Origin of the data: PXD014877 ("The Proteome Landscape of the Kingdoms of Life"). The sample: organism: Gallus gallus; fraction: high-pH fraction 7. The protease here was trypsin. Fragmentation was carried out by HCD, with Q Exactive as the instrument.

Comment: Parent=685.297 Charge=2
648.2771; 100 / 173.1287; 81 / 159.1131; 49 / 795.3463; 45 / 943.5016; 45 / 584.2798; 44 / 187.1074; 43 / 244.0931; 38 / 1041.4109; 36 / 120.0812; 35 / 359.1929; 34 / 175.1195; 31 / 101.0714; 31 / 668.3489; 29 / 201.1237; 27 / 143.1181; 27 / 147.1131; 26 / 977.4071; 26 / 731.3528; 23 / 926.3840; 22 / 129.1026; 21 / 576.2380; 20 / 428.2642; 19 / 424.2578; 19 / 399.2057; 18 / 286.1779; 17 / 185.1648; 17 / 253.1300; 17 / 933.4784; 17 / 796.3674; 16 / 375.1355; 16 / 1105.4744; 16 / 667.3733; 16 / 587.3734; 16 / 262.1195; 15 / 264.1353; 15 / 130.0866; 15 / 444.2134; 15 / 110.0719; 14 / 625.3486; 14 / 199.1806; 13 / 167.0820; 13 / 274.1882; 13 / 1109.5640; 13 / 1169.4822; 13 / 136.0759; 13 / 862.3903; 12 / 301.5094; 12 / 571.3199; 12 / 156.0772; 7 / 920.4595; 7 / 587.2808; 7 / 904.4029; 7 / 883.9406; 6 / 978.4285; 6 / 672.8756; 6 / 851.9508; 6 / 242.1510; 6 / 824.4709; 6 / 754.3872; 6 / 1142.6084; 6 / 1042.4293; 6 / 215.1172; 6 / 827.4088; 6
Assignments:
m/z 175.12: y1
m/z 648.28: y5
m/z 795.35: y6
m/z 926.38: y7
m/z 1041.41: y8
m/z 1169.48: y9
m/z 201.12: b2
m/z 444.21: b4
m/z 584.28: y5-CH4SO
m/z 731.35: y6-CH4SO
m/z 862.39: y7-CH4SO
m/z 1105.47: y9-CH4SO
m/z 576.24: y9-H2O++
m/z 173.13: a2
m/z 375.14: internal QDM
m/z 101.07: imm(Q)
m/z 120.08: imm(F)
Leading candidate: SIQDMFPNM[Oxidation]DR (99%)
PTMs: oxidation on M9
Elemental formula: C56H88N16O20S2
Monoisotopic mass: 1368.5802 Da
Backbone bonds with an ion: 6 of 10
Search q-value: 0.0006
Protein match: Toll-interacting protein (TOLLIP, Q5ZK05)
Protein positions: 236-246
Organism: Gallus gallus
Residues whose order the peaks leave open: S1-I2, P7-D10